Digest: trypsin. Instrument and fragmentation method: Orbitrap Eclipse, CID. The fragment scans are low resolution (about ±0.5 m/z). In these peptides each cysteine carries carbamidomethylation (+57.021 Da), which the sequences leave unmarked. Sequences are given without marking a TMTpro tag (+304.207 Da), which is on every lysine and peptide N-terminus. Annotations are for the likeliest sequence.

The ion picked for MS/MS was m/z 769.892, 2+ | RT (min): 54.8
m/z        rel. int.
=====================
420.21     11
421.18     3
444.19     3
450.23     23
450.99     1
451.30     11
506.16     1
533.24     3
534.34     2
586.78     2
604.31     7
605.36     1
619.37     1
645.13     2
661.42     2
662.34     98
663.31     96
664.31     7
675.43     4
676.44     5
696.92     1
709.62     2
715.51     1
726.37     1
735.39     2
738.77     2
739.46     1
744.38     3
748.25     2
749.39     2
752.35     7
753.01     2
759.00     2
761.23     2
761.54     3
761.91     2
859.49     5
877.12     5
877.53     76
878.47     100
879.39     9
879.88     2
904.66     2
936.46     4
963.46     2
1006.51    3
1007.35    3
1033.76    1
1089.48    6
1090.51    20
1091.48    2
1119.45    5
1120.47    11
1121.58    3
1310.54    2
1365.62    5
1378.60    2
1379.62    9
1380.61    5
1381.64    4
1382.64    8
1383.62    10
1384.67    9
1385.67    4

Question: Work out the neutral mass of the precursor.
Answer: The expression (m/z − 1.00728) × 2 evaluates to 1537.769 Da.

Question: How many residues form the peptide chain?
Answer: 11 residues in total.

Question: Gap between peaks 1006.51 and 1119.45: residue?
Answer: The step is 112.94; leucine or isoleucine (L/I) has residue mass 113.08 and matches it.

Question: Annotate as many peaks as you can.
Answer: 420.21: b1 | 421.18: b1 iso1 | 450.23: y3 | 533.24: b2 | 604.31: b3 | 605.36: b3 iso1 | 662.34: y5 | 675.43: b4 | 744.38: b5-H2O | 859.49: b6-H2O | 877.53: b6 | 1006.51: y9 | 1089.48: b8 | 1119.45: y10

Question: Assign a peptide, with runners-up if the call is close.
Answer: DLAASDPDFQR
Confidence: almost certain, 99%

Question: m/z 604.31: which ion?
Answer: Peak at m/z 604.31, assigned b3: the first 3 residues (DLA), charge 1+.

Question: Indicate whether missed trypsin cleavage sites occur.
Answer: Missed cleavages: none.